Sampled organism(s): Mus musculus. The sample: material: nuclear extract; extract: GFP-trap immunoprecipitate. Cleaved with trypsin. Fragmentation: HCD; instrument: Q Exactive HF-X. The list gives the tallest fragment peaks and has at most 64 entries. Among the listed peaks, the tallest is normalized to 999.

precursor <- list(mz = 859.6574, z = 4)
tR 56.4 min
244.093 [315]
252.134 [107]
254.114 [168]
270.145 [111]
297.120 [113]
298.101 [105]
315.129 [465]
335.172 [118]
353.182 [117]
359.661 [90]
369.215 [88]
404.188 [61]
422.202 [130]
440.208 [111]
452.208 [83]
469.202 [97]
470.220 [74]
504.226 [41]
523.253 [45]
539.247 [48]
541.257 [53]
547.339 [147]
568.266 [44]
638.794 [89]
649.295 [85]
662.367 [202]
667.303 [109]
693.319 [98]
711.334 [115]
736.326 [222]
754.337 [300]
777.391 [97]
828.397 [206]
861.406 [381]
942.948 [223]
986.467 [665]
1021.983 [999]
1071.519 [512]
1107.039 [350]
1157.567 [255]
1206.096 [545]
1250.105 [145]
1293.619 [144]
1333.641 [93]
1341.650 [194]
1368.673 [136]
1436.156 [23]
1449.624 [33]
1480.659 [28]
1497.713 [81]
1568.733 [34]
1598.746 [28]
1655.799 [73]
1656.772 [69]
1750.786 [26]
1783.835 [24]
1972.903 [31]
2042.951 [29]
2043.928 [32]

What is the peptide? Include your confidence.
QDAPGPTSPSSPTAVASTQSAEWNKYDDRLMK (prob. 0.99)

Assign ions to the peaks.
244.093: b2; 252.134: int PGP; 270.145: int PTA; 297.120: b3-H2O; 298.101: b3-NH3; 315.129: b3; 353.182: int PGPT; 369.215: int PTAV; 469.202: b5; 547.339: y4; 649.295: b7-H2O; 662.367: y5; 667.303: b7; 736.326: b8-H2O; 754.337: b8; 777.391: y6; 828.397: y13 2+; 942.948: y15 2+; 986.467: y16 2+; 1021.983: y17 2+; 1071.519: y18 2+; 1107.039: y19 2+; 1157.567: y20 2+; 1206.096: y21 2+; 1341.650: y24 2+; 1368.673: y10; 1436.156: b28-H2O 2+; 1497.713: y11; 1655.799: y13; 1783.835: y14; 2042.951: y17